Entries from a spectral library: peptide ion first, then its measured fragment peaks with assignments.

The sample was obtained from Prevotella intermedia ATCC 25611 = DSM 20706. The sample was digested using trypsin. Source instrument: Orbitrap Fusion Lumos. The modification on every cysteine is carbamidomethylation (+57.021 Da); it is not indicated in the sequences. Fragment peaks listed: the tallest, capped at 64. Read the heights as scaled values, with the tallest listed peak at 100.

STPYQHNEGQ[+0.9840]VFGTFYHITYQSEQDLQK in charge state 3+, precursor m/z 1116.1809
110.071[39.8] [imm H]
120.080[15.8] [imm F]
129.102[15.8] [y1-H2O]
136.076[10.8] [imm Y]
147.113[17.4] [y1]
161.092[9.3] [a2]
223.155[16.1]
233.128[15.7] [int. PY-CO]
257.161[14.5] [y2-H2O]
258.145[35.3] [a3]
261.124[16.1] [int. PY]
268.130[11.8] [b3-H2O]
275.171[14.0] [y2]
278.150[12.3]
301.131[9.4] [int. YH]
388.255[27.4] [y3]
389.182[43.4] [int. PYQ]
395.229[12.6]
503.283[23.1] [y4]
523.290[13.9]
526.242[11.7] [int. PYQH]
631.341[14.2] [y5]
640.288[11.4] [int. PYQHN]
652.332[10.5]
714.322[10.1] [b6]
722.350[11.3]
745.370[13.4] [y12 2+]
745.870[17.0] [y12 2+ isotope]
760.381[11.7] [y6]
805.390[10.4]
828.367[16.6] [b7]
847.418[30.9] [y7]
856.420[25.5]
904.401[16.9]
924.427[13.7]
955.394[15.5]
957.402[9.7] [b8]
970.469[13.2] [y16-H2O 2+]
975.474[10.3] [y8]
997.937[12.1] [b17 2+]
1053.492[26.0] [y26 3+]
1098.564[15.6]
1110.512[10.4] [prec-NH3 3+]
1138.536[33.1] [y9]
1143.475[15.5] [b10]
1157.023[13.2]
1195.560[10.3] [y20 2+]
1201.530[9.8]
1222.560[13.7] [y10-NH3]
1239.585[100.0] [y10]
1242.545[24.0] [b11]
1251.072[10.3] [y21-H2O 2+]
1265.060[10.1]
1317.114[12.2] [y22 2+]
1352.669[41.8] [y11]
1377.620[16.5]
1378.098[12.8]
1385.636[16.1] [y23 2+]
1386.136[35.8] [y23 2+ isotope]
1389.603[11.2] [b12]
1480.648[13.6]
1489.730[26.5] [y12]
1652.779[9.8] [y13]
1858.805[11.5]
Reliability: 95%

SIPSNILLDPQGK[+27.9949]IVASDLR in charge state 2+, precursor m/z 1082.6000
120.081[1.7]
136.075[1.7]
173.128[3.2] [a2]
175.119[2.8] [y1]
185.092[1.6] [int. PS]
185.128[1.3]
200.139[1.8] [int. NI-CO]
228.134[3.2] [int. NI]
243.134[1.4]
277.118[1.3]
281.125[5.3] [int. PSN-H2O]
287.176[1.9]
288.203[18.0] [y2]
297.156[2.1]
299.135[18.7] [int. PSN]
316.162[2.3]
332.197[1.3]
341.217[2.3] [int. NIL]
342.202[1.3] [int. LLD]
358.211[1.5]
384.224[12.7]
412.219[22.7] [int. IPSN]
436.218[1.6]
439.229[1.7] [int. PQGK[+27.9949]]
463.232[2.4]
464.213[2.2]
481.240[3.1] [b5-H2O]
490.262[3.2] [y4]
492.092[1.2]
497.308[4.6]
499.252[1.5] [b5]
507.294[2.2]
508.277[2.2]
525.303[10.4] [int. PSNIL]
539.998[1.3]
552.313[1.8] [int. PQGK[+27.9949]I]
561.299[6.5] [y5]
593.367[1.7]
594.325[5.1] [b6-H2O]
610.392[1.6]
612.336[2.2] [b6]
635.316[1.6]
638.386[2.9] [int. PSNILL]
651.382[1.3] [int. PQGK[+27.9949]IV]
660.366[4.7] [y6]
707.407[2.0] [b7-H2O]
753.415[7.1]
773.449[2.6] [y7]
780.423[1.5]
924.479[1.3]
929.540[1.5] [y8]
937.455[1.2]
986.561[6.6] [y9]
990.373[1.4]
1064.484[2.1]
1114.610[1.6] [y10]
1193.669[2.6] [y11-H2O]
1194.652[2.3] [y11-NH3]
1211.672[100.0] [y11]
1326.699[26.0] [y12]
1439.783[16.0] [y13]
1552.865[15.8] [y14]
1665.942[1.9] [y15]
1868.046[1.6]
Reliability: 90%